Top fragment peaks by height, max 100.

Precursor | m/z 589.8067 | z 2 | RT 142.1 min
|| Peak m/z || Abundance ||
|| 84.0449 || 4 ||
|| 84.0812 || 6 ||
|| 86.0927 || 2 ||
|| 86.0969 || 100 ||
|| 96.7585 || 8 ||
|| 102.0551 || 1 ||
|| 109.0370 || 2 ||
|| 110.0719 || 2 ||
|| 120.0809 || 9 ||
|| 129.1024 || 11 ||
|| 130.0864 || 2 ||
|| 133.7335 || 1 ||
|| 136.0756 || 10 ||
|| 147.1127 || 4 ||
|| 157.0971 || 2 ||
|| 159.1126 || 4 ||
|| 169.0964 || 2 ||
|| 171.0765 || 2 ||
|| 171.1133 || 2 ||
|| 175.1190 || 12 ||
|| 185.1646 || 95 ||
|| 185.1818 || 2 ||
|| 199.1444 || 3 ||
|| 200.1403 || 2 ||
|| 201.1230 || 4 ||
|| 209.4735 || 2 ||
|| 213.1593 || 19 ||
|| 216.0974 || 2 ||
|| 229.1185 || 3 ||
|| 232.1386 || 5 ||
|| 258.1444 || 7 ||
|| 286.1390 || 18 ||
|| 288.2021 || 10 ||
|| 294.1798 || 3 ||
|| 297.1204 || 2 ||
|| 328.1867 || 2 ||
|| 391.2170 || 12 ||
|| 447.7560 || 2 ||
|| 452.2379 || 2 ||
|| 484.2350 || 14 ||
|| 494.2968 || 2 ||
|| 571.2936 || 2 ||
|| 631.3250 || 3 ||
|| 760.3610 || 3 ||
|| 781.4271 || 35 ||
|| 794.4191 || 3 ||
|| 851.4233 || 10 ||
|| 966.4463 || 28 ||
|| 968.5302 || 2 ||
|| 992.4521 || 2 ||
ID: VIDGGENSIFK (prob. 99%)
Mods: none
Formula: C52H83N13O18
Monoisotopic mass: 1177.5979 Da
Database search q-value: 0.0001
Ions assigned: imm E-H2O (84.0449), imm K-NH3 (84.0812), imm L/I (86.0969), imm E (102.0551), imm F (120.0809), y1-H2O (129.1024), y1-NH3 (130.0864), y1 (147.1127), a2 (185.1646), internal-SI (201.1230), b2 (213.1593), internal-ID (229.1185), internal-IDG (286.1390), y2 (294.1798), b3 (328.1867), y4 (494.2968), y8 (851.4233), y9 (966.4463)

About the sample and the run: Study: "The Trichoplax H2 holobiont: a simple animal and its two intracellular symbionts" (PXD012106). Species: Trichoplax sp. H2. Sample conditions: material: whole animals. Protease: trypsin. Acquisition details: instrument Q Exactive, fragmentation HCD.